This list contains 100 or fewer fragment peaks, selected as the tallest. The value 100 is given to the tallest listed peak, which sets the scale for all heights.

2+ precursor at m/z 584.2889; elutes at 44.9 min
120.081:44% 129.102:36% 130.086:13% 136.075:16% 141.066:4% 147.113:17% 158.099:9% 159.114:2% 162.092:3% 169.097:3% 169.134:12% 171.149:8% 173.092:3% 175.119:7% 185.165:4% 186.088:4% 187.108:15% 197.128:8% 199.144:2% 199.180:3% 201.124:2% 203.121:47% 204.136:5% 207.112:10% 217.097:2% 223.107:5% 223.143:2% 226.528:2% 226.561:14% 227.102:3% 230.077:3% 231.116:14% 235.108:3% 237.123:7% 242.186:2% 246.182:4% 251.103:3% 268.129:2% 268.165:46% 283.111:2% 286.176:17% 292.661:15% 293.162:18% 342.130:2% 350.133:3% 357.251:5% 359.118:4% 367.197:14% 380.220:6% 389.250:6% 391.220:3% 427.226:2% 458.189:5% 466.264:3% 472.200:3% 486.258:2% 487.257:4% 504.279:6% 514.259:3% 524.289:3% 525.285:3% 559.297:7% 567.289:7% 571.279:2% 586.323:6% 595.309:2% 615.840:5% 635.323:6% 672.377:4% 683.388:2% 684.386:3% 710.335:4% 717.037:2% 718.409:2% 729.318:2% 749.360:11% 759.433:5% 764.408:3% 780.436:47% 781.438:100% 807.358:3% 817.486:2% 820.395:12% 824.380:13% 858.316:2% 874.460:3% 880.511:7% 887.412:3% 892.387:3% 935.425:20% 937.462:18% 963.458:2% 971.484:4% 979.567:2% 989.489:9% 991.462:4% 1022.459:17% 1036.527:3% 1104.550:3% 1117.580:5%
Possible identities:
  MVINDEVYGK (0.99)
Modifications: none
Theoretical neutral mass: 1166.5642 Da
Precursor mass error: -0.8 ppm
Explained intensity: 27%
Backbone bonds with an ion: 9 of 9
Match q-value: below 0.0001
Source protein: NADH-quinone oxidoreductase, E subunit (Ferpe_0860, H9UBT1)
Measured neutral mass: 1166.563 Da
Marked peaks:
| m/z | ion |
|---|---|
| 129.102 | y1-H2O |
| 130.086 | y1-NH3 |
| 136.075 | immonium Y |
| 147.113 | y1 |
| 187.108 | y2-NH3 |
| 203.121 | a2 |
| 204.136 | y2 |
| 231.116 | b2 |
| 359.118 | internal NDE |
| 367.197 | y3 |
| 458.189 | internal NDEV |
| 466.264 | y4 |
| 472.200 | internal INDE |
| 595.309 | y5 |
| 710.335 | y6 |
| 807.358 | y7-NH3 |
| 824.380 | y7 |
| 937.462 | y8 |
| 1036.527 | y9 |

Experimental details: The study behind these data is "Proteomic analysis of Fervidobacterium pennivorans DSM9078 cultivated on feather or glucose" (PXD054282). Sampled organism(s): Fervidobacterium pennivorans DSM 9078. Sample conditions: strain: DSM 9078; genome: CP003260. Enzymatic digestion was performed using trypsin. Acquired on Orbitrap Exploris 480.